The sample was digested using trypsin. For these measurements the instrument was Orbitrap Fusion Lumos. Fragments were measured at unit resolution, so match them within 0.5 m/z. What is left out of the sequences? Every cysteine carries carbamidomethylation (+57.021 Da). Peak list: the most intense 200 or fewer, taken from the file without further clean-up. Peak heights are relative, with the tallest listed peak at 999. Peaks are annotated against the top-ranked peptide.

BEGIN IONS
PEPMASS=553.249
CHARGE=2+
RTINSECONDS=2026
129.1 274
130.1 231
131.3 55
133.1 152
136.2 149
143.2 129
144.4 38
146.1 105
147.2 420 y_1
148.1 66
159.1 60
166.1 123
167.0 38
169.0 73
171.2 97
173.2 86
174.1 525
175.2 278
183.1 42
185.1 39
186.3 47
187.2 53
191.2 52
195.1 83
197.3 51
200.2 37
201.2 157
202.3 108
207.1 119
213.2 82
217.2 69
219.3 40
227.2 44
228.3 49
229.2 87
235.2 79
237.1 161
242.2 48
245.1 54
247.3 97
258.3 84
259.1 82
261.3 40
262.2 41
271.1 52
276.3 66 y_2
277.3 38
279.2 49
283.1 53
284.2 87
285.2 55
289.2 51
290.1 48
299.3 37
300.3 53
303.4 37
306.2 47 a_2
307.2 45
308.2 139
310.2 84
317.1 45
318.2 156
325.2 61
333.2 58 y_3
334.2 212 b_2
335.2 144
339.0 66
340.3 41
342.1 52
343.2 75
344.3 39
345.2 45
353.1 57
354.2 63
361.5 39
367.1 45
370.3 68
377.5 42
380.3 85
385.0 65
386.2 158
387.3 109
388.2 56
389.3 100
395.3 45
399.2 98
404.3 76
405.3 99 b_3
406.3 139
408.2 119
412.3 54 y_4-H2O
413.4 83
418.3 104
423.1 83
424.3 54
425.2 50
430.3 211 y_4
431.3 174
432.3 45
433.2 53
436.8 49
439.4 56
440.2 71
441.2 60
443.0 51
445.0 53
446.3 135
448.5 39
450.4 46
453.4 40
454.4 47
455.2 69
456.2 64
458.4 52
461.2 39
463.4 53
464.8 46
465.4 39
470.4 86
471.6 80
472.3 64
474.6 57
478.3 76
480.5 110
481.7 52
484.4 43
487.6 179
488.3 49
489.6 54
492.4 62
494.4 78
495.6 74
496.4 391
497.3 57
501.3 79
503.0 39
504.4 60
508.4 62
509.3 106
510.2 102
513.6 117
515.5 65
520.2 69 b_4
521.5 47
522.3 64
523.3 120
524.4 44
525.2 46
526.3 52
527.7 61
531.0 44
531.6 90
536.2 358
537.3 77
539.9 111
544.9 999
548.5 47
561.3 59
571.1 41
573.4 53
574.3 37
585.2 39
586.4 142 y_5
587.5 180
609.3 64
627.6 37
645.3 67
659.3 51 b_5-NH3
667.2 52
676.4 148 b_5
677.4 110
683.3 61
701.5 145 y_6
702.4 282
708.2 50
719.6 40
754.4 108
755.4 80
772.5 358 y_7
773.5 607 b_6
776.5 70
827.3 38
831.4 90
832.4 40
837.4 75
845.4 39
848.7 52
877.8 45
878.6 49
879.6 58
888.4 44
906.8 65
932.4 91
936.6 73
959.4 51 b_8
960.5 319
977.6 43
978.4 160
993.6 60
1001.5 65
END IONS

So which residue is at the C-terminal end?
Lysine, K.

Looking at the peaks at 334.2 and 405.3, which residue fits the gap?
The observed gap, 71.1, agrees with the residue mass of alanine (A), 71.0.

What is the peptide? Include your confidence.
DW(+31.99)ADRPGEK, probability 90%

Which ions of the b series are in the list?
b2, b3, b4, b5, b6 and b8.